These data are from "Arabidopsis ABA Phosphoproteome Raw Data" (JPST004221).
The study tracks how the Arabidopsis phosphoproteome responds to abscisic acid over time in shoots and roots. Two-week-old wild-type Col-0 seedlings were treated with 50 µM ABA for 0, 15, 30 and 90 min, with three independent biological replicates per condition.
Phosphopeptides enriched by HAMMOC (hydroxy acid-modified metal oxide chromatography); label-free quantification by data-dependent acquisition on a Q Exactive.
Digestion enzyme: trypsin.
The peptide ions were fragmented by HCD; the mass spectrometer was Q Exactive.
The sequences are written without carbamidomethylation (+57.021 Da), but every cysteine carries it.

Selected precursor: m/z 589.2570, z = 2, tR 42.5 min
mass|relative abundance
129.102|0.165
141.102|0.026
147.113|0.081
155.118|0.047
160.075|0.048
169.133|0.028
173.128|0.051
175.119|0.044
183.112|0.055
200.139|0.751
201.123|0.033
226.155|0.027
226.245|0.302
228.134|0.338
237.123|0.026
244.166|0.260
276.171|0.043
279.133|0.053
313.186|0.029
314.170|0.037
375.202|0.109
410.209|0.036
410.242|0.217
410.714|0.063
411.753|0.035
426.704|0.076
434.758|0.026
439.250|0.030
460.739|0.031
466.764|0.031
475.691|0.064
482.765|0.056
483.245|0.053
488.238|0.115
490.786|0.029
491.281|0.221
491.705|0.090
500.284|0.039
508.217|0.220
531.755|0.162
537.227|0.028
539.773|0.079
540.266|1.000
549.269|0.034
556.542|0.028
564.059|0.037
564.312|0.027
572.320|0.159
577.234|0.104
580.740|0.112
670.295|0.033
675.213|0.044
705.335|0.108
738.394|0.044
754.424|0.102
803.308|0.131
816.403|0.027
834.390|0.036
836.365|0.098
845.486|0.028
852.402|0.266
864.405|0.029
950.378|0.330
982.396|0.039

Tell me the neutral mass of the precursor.
Using (m/z − 1.00728) × 2, the mass is 1176.499 Da.

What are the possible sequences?
NLFKS[Phospho]PS[Phospho]PK
Match confidence: 0.99

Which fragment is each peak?
y1-H2O	129.102
y1	147.113
a2	200.139
y2-H2O	226.155
b2	228.134
y2	244.166
int. FK	276.171
y3-H3PO4	313.186
b3	375.202
y4-H3PO4	410.242
y7-H3PO4++	426.704
y7++	475.691
y8-H3PO4++	483.245
y4	508.217
parent-H3PO4++	540.266
b5-H3PO4	572.320
y5-H3PO4	577.234
parent-NH3++	580.740
b5	670.295
y5	675.213
y6-H3PO4	705.335
y6	803.308
b7-H3PO4	836.365
y7-H3PO4	852.402
y7	950.378

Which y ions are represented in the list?
y1, y2, y4, y5, y6 and y7.

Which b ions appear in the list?
b2, b3 and b5.

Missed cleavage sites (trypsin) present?
Yes, 1: after K4.

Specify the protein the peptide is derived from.
F27J15.26 (F27K7.14, Q9M997), residues 590 to 598 (other genes whose proteins hold it: 3).